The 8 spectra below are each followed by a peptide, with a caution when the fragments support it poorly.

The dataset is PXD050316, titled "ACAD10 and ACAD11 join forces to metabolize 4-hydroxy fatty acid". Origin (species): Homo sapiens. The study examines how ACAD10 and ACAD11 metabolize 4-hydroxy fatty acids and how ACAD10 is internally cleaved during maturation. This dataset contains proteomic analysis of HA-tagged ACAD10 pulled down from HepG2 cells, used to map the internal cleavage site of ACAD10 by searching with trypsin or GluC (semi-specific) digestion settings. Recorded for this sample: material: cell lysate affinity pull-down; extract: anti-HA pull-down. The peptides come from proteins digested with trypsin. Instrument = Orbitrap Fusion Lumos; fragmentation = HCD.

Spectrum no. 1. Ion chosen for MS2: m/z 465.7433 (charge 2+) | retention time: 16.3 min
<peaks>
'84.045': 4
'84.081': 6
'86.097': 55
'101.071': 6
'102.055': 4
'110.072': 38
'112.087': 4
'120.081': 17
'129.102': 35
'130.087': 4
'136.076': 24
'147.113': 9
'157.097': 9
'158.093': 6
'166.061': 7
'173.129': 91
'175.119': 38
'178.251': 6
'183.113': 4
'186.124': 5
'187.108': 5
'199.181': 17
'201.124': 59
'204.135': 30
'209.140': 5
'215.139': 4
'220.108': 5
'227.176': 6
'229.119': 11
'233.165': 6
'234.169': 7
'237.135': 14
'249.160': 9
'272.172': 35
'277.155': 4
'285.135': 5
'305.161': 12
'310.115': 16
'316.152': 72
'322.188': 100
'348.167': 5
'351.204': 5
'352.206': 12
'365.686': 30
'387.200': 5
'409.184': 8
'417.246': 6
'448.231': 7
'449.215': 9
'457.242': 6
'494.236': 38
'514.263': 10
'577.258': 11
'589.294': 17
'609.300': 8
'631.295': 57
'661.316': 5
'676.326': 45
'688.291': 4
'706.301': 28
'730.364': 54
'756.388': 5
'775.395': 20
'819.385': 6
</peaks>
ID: TVVHGDFR - 98%
Mods: none
Precursor mass error: +0.1 ppm
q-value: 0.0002
Source protein: Acyl-CoA dehydrogenase family member 10 (ACAD10, Q6JQN1)
Protein positions: 458-465
Matched peaks:
<peaks>
'84.045': 4 (unknown)
'84.081': 6 (unknown)
'86.097': 55 (unknown)
'101.071': 6 (unknown)
'102.055': 4 (unknown)
'110.072': 38 (immonium H)
'112.087': 4 (immonium R-NH3)
'120.081': 17 (immonium F)
'129.102': 35 (unknown)
'130.087': 4 (unknown)
'136.076': 24 (unknown)
'147.113': 9 (unknown)
'157.097': 9 (unknown)
'158.093': 6 (y1-NH3)
'166.061': 7 (unknown)
'173.129': 91 (a2)
'175.119': 38 (y1)
'178.251': 6 (unknown)
'183.113': 4 (b2-H2O)
'186.124': 5 (unknown)
'187.108': 5 (unknown)
'199.181': 17 (unknown)
'201.124': 59 (b2)
'204.135': 30 (unknown)
'209.140': 5 (internal VH-CO)
'215.139': 4 (unknown)
'220.108': 5 (unknown)
'227.176': 6 (unknown)
'229.119': 11 (unknown)
'233.165': 6 (unknown)
'234.169': 7 (unknown)
'237.135': 14 (internal VH)
'249.160': 9 (unknown)
'272.172': 35 (unknown)
'277.155': 4 (unknown)
'285.135': 5 (unknown)
'305.161': 12 (y2-NH3)
'310.115': 16 (internal HGD)
'316.152': 72 (y5^2)
'322.188': 100 (y2)
'348.167': 5 (unknown)
'351.204': 5 (unknown)
'352.206': 12 (unknown)
'365.686': 30 (y6^2)
'387.200': 5 (unknown)
'409.184': 8 (internal VHGD)
'417.246': 6 (unknown)
'448.231': 7 (unknown)
'449.215': 9 (unknown)
'457.242': 6 (unknown)
'494.236': 38 (y4)
'514.263': 10 (unknown)
'577.258': 11 (unknown)
'589.294': 17 (unknown)
'609.300': 8 (b6)
'631.295': 57 (y5)
'661.316': 5 (unknown)
'676.326': 45 (unknown)
'688.291': 4 (unknown)
'706.301': 28 (unknown)
'730.364': 54 (y6)
'756.388': 5 (unknown)
'775.395': 20 (unknown)
'819.385': 6 (unknown)
</peaks>

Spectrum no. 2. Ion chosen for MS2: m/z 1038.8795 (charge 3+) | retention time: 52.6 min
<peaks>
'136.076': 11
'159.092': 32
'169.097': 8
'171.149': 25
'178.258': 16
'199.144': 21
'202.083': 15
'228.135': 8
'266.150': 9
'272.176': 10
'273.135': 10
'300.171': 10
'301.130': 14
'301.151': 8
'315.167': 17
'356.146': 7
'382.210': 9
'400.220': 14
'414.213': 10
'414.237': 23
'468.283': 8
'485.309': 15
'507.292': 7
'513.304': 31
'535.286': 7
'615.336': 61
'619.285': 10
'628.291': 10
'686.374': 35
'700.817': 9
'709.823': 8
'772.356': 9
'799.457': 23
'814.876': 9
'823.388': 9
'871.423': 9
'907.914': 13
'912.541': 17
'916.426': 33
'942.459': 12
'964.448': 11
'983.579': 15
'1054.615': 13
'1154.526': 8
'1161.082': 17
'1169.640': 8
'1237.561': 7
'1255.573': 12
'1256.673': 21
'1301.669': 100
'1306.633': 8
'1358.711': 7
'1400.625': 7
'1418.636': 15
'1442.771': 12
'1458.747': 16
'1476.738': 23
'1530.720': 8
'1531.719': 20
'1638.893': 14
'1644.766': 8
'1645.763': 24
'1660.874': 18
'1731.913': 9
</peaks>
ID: VVSNLPAITMEEVAPVSVSDAALLAPEEIK, carrying a sodium ion in place of a proton (+21.982 Da) at an undetermined site - 90%
Source protein: U3 small nucleolar ribonucleoprotein protein MPP10 (MPHOSPH10, O00566)
Protein positions: 526-555
Matched peaks:
<peaks>
'136.076': 11 (unknown)
'159.092': 32 (unknown)
'169.097': 8 (internal PA)
'171.149': 25 (a2)
'178.258': 16 (unknown)
'199.144': 21 (b2)
'202.083': 15 (internal SN)
'228.135': 8 (internal NL)
'266.150': 9 (unknown)
'272.176': 10 (unknown)
'273.135': 10 (unknown)
'300.171': 10 (unknown)
'301.130': 14 (unknown)
'301.151': 8 (internal VSN)
'315.167': 17 (internal SNL)
'356.146': 7 (internal PEE)
'382.210': 9 (b4-H2O)
'400.220': 14 (b4)
'414.213': 10 (unknown)
'414.237': 23 (internal VSNL)
'468.283': 8 (unknown)
'485.309': 15 (a5)
'507.292': 7 (unknown)
'513.304': 31 (b5)
'535.286': 7 (unknown)
'615.336': 61 (y5)
'619.285': 10 (unknown)
'628.291': 10 (unknown)
'686.374': 35 (y6)
'700.817': 9 (unknown)
'709.823': 8 (unknown)
'772.356': 9 (unknown)
'799.457': 23 (y7)
'814.876': 9 (unknown)
'823.388': 9 (unknown)
'871.423': 9 (unknown)
'907.914': 13 (unknown)
'912.541': 17 (y8)
'916.426': 33 (unknown)
'942.459': 12 (unknown)
'964.448': 11 (unknown)
'983.579': 15 (y9)
'1054.615': 13 (y10)
'1154.526': 8 (unknown)
'1161.082': 17 (y22^2)
'1169.640': 8 (y11)
'1237.561': 7 (unknown)
'1255.573': 12 (unknown)
'1256.673': 21 (y12)
'1301.669': 100 (y25^2)
'1306.633': 8 (b12)
'1358.711': 7 (unknown)
'1400.625': 7 (unknown)
'1418.636': 15 (unknown)
'1442.771': 12 (y14)
'1458.747': 16 (y28^2)
'1476.738': 23 (b14)
'1530.720': 8 (unknown)
'1531.719': 20 (unknown)
'1638.893': 14 (y16)
'1644.766': 8 (unknown)
'1645.763': 24 (unknown)
'1660.874': 18 (unknown)
'1731.913': 9 (unknown)
</peaks>

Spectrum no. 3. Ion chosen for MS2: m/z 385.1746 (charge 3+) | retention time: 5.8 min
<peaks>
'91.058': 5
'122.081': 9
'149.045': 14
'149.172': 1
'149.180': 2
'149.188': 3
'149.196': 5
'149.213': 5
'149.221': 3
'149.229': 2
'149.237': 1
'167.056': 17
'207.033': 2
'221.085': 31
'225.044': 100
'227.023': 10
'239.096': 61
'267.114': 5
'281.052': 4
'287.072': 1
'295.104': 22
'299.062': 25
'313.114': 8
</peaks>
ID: SSHGQHGSGSGR - 35%
Matched peaks: no ion series assigned

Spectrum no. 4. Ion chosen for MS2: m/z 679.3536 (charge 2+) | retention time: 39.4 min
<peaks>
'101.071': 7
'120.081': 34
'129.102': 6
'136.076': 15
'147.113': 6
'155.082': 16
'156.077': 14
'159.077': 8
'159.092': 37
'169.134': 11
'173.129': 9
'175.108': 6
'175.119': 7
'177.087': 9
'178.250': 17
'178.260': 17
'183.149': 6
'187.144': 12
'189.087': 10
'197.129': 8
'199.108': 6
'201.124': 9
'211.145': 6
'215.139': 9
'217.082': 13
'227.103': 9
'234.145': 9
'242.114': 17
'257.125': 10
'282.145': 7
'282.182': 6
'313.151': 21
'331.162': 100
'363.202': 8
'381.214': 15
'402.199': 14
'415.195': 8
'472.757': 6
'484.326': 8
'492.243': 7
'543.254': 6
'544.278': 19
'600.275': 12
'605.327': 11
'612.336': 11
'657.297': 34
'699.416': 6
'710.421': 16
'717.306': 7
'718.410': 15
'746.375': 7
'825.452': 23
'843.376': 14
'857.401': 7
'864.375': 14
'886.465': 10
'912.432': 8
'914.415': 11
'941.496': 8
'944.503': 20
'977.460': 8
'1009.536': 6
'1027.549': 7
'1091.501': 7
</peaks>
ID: TTPPSVYPLAPGSA - 85%
Mods: none
Precursor mass error: +0.1 ppm
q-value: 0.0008
Matched peaks:
<peaks>
'101.071': 7 (unknown)
'120.081': 34 (unknown)
'129.102': 6 (unknown)
'136.076': 15 (immonium Y)
'147.113': 6 (unknown)
'155.082': 16 (unknown)
'156.077': 14 (unknown)
'159.077': 8 (y2-H2O)
'159.092': 37 (unknown)
'169.134': 11 (unknown)
'173.129': 9 (unknown)
'175.108': 6 (a2)
'175.119': 7 (unknown)
'177.087': 9 (y2)
'178.250': 17 (unknown)
'178.260': 17 (unknown)
'183.149': 6 (unknown)
'187.144': 12 (unknown)
'189.087': 10 (unknown)
'197.129': 8 (unknown)
'199.108': 6 (unknown)
'201.124': 9 (unknown)
'211.145': 6 (unknown)
'215.139': 9 (unknown)
'217.082': 13 (unknown)
'227.103': 9 (unknown)
'234.145': 9 (unknown)
'242.114': 17 (internal PGS)
'257.125': 10 (unknown)
'282.145': 7 (b3-H2O)
'282.182': 6 (internal PLA)
'313.151': 21 (y4-H2O)
'331.162': 100 (y4)
'363.202': 8 (unknown)
'381.214': 15 (internal PPSV)
'402.199': 14 (y5)
'415.195': 8 (unknown)
'472.757': 6 (unknown)
'484.326': 8 (unknown)
'492.243': 7 (unknown)
'543.254': 6 (unknown)
'544.278': 19 (internal PPSVY)
'600.275': 12 (unknown)
'605.327': 11 (unknown)
'612.336': 11 (y7)
'657.297': 34 (unknown)
'699.416': 6 (unknown)
'710.421': 16 (unknown)
'717.306': 7 (unknown)
'718.410': 15 (unknown)
'746.375': 7 (b7)
'825.452': 23 (unknown)
'843.376': 14 (unknown)
'857.401': 7 (unknown)
'864.375': 14 (unknown)
'886.465': 10 (unknown)
'912.432': 8 (unknown)
'914.415': 11 (unknown)
'941.496': 8 (unknown)
'944.503': 20 (unknown)
'977.460': 8 (unknown)
'1009.536': 6 (b10-H2O)
'1027.549': 7 (b10)
'1091.501': 7 (unknown)
</peaks>

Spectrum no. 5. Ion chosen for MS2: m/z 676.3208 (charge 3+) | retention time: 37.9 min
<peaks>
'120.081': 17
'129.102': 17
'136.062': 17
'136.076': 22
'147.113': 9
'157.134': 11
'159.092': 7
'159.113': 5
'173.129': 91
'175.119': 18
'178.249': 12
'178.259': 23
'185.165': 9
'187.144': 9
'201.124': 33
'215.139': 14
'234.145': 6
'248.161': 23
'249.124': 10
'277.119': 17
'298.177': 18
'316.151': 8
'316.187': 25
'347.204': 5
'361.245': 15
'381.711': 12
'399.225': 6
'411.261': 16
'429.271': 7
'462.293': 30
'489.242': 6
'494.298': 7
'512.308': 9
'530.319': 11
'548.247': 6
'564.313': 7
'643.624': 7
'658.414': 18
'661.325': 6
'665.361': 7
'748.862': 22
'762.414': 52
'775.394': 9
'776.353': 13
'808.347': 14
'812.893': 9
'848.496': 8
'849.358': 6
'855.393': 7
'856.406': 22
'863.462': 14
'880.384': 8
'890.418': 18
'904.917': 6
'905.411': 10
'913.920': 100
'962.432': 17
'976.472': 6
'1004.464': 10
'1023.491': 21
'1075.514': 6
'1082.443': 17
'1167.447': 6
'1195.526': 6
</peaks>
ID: unassigned

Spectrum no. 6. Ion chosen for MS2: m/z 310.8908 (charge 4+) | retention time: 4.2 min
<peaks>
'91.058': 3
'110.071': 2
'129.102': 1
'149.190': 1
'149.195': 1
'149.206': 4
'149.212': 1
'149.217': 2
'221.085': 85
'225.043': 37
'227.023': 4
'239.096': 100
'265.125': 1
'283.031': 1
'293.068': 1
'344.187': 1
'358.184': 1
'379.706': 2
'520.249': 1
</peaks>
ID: SSSHGQHGSGSGR - 60%
Matched peaks:
<peaks>
'91.058': 3 (unknown)
'110.071': 2 (immonium H)
'129.102': 1 (unknown)
'149.190': 1 (unknown)
'149.195': 1 (unknown)
'149.206': 4 (unknown)
'149.212': 1 (unknown)
'149.217': 2 (unknown)
'221.085': 85 (unknown)
'225.043': 37 (unknown)
'227.023': 4 (unknown)
'239.096': 100 (unknown)
'265.125': 1 (unknown)
'283.031': 1 (unknown)
'293.068': 1 (unknown)
'344.187': 1 (unknown)
'358.184': 1 (y4-H2O)
'379.706': 2 (unknown)
'520.249': 1 (y6)
</peaks>

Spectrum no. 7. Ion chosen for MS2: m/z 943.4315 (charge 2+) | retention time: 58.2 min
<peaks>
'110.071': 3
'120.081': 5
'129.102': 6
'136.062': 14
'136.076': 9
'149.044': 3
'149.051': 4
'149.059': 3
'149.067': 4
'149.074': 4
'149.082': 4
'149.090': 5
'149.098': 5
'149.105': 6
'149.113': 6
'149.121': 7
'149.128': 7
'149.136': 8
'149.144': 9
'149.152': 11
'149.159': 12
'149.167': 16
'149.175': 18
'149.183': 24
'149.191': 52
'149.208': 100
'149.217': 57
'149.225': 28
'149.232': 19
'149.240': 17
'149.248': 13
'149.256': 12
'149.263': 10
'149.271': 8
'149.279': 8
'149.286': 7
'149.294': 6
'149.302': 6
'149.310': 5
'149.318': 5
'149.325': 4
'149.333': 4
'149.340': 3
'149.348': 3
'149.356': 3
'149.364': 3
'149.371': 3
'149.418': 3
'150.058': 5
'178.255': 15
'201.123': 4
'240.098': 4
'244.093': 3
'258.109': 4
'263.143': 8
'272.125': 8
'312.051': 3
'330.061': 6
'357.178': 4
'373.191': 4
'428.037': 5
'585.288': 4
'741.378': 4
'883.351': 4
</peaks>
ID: GVDLDQLLDM[Oxidation]SYEQLM - 50%
Matched peaks:
<peaks>
'110.071': 3 (unknown)
'120.081': 5 (unknown)
'129.102': 6 (a2)
'136.062': 14 (unknown)
'136.076': 9 (immonium Y)
'149.044': 3 (unknown)
'149.051': 4 (unknown)
'149.059': 3 (unknown)
'149.067': 4 (unknown)
'149.074': 4 (unknown)
'149.082': 4 (unknown)
'149.090': 5 (unknown)
'149.098': 5 (unknown)
'149.105': 6 (unknown)
'149.113': 6 (unknown)
'149.121': 7 (unknown)
'149.128': 7 (unknown)
'149.136': 8 (unknown)
'149.144': 9 (unknown)
'149.152': 11 (unknown)
'149.159': 12 (unknown)
'149.167': 16 (unknown)
'149.175': 18 (unknown)
'149.183': 24 (unknown)
'149.191': 52 (unknown)
'149.208': 100 (unknown)
'149.217': 57 (unknown)
'149.225': 28 (unknown)
'149.232': 19 (unknown)
'149.240': 17 (unknown)
'149.248': 13 (unknown)
'149.256': 12 (unknown)
'149.263': 10 (unknown)
'149.271': 8 (unknown)
'149.279': 8 (unknown)
'149.286': 7 (unknown)
'149.294': 6 (unknown)
'149.302': 6 (unknown)
'149.310': 5 (unknown)
'149.318': 5 (unknown)
'149.325': 4 (unknown)
'149.333': 4 (unknown)
'149.340': 3 (unknown)
'149.348': 3 (unknown)
'149.356': 3 (unknown)
'149.364': 3 (unknown)
'149.371': 3 (unknown)
'149.418': 3 (unknown)
'150.058': 5 (y1)
'178.255': 15 (unknown)
'201.123': 4 (unknown)
'240.098': 4 (unknown)
'244.093': 3 (unknown)
'258.109': 4 (unknown)
'263.143': 8 (y2)
'272.125': 8 (b3)
'312.051': 3 (unknown)
'330.061': 6 (unknown)
'357.178': 4 (unknown)
'373.191': 4 (y3-H2O)
'428.037': 5 (unknown)
'585.288': 4 (unknown)
'741.378': 4 (b7)
'883.351': 4 (unknown)
</peaks>

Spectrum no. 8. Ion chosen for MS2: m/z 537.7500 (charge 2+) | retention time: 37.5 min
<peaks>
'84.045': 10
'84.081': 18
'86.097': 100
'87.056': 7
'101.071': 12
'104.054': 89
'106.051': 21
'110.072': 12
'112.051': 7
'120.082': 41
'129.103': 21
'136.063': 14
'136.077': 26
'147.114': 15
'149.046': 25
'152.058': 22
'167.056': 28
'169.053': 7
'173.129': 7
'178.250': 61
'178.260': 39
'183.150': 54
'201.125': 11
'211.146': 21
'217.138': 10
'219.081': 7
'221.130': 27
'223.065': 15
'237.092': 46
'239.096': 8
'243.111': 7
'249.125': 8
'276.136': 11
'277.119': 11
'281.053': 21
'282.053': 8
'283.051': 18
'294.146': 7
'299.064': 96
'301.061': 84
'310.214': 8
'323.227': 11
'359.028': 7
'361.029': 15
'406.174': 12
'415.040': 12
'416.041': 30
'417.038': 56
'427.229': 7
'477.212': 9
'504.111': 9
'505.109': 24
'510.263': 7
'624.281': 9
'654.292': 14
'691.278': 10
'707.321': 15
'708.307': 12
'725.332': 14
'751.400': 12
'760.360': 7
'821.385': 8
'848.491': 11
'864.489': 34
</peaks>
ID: TFYNQAIMS - 85%
Mods: none
Precursor mass error: +0.2 ppm
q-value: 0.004
Source protein: Methylcrotonoyl-CoA carboxylase beta chain, mitochondrial (MCCC2, Q9HCC0)
Protein positions: 194-202
Matched peaks:
<peaks>
'84.045': 10 (immonium Q-NH3)
'84.081': 18 (unknown)
'86.097': 100 (immonium L/I)
'87.056': 7 (immonium N)
'101.071': 12 (immonium Q)
'104.054': 89 (immonium M)
'106.051': 21 (y1)
'110.072': 12 (unknown)
'112.051': 7 (unknown)
'120.082': 41 (immonium F)
'129.103': 21 (unknown)
'136.063': 14 (unknown)
'136.077': 26 (immonium Y)
'147.114': 15 (unknown)
'149.046': 25 (unknown)
'152.058': 22 (unknown)
'167.056': 28 (unknown)
'169.053': 7 (unknown)
'173.129': 7 (unknown)
'178.250': 61 (unknown)
'178.260': 39 (unknown)
'183.150': 54 (unknown)
'201.125': 11 (unknown)
'211.146': 21 (unknown)
'217.138': 10 (unknown)
'219.081': 7 (y2-H2O)
'221.130': 27 (a2)
'223.065': 15 (unknown)
'237.092': 46 (y2)
'239.096': 8 (unknown)
'243.111': 7 (unknown)
'249.125': 8 (b2)
'276.136': 11 (unknown)
'277.119': 11 (unknown)
'281.053': 21 (unknown)
'282.053': 8 (unknown)
'283.051': 18 (unknown)
'294.146': 7 (unknown)
'299.064': 96 (unknown)
'301.061': 84 (unknown)
'310.214': 8 (unknown)
'323.227': 11 (unknown)
'359.028': 7 (unknown)
'361.029': 15 (unknown)
'406.174': 12 (internal YNQ)
'415.040': 12 (unknown)
'416.041': 30 (unknown)
'417.038': 56 (unknown)
'427.229': 7 (internal NQAI)
'477.212': 9 (internal YNQA)
'504.111': 9 (unknown)
'505.109': 24 (unknown)
'510.263': 7 (unknown)
'624.281': 9 (unknown)
'654.292': 14 (b5)
'691.278': 10 (unknown)
'707.321': 15 (b6-H2O)
'708.307': 12 (b6-NH3)
'725.332': 14 (b6)
'751.400': 12 (unknown)
'760.360': 7 (unknown)
'821.385': 8 (b7-NH3)
'848.491': 11 (unknown)
'864.489': 34 (unknown)
</peaks>